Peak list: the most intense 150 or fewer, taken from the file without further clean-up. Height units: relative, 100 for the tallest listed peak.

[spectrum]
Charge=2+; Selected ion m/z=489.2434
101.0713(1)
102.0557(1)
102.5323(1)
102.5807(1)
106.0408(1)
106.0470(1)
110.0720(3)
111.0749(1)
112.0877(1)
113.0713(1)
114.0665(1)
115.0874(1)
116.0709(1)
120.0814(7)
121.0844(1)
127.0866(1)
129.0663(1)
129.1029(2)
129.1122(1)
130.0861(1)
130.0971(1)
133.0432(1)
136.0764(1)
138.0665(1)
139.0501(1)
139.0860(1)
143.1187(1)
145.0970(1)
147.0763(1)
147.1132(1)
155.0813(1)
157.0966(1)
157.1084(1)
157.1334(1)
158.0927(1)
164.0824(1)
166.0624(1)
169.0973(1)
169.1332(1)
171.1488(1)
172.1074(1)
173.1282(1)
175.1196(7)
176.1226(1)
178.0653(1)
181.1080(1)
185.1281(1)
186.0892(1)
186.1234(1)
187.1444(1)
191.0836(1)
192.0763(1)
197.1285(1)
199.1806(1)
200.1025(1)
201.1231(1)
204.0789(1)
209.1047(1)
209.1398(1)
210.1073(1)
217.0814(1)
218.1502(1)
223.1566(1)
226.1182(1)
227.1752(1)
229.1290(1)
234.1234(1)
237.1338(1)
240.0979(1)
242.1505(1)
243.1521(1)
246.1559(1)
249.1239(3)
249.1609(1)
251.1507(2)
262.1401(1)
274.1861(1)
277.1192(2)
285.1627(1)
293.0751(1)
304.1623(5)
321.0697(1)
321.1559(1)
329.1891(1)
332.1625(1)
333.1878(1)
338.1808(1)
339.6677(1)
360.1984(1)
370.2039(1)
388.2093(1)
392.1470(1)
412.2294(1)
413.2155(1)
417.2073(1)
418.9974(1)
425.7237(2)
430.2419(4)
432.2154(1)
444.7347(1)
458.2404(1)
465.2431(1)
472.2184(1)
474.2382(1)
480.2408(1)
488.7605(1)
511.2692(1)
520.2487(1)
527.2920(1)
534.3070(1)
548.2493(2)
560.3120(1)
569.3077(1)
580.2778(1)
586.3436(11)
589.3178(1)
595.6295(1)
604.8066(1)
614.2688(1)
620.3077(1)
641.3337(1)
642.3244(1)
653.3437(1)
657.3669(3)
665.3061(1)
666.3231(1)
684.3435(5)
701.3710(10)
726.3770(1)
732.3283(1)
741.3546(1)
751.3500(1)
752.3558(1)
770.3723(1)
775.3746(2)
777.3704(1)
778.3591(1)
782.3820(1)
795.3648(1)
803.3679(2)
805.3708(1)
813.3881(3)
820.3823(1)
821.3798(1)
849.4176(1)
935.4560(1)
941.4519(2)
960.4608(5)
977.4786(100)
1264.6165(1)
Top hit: FEDRPSAR, probability 99%
Modified residues: none
Molecular formula: C41H64N14O14
Calculated monoisotopic mass: 976.4726 Da
Precursor mass error: -0.4 ppm
Bonds covered: 6 of 7
Protein: Alanine dehydrogenase (SRIMR7_20510, A0ABY3Z3Y4)
Residues: 56-63
Species: Streptomyces rimosus
Measured neutral mass: 976.472 Da
Order taken from the database: F1-E2
Fragment annotation: 102.0557 imm(E), 112.0877 imm(R-NH3), 120.0814 imm(F), 121.0844 imm(F) M+1, 129.1122 imm(R), 157.1084 y1-H2O, 158.0927 y1-NH3, 175.1196 y1, 176.1226 y1 M+1, 229.1290 y2-NH3, 246.1559 y2, 249.1239 a2, 277.1192 b2, 285.1627 y5-NH3++, 333.1878 y3, 392.1470 b3, 412.2294 y4-H2O, 413.2155 y4-NH3, 430.2419 y4, 480.2408 prec-H2O++, 548.2493 b4, 586.3436 y5, 684.3435 y6-NH3, 701.3710 y6, 732.3283 b6, 775.3746 a7, 803.3679 b7, 813.3881 y7-NH3, 977.4786 prec

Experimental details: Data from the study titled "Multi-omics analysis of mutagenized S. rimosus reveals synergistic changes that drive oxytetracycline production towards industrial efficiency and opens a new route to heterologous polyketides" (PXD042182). The sample analysed here came from Streptomyces rimosus subsp. rimosus. The sample: material: cells. Enzyme: trypsin. The spectra were recorded on Q Exactive HF. Peaks come from MaxQuant's processed lists, in which most multiply charged fragments are given as 1+.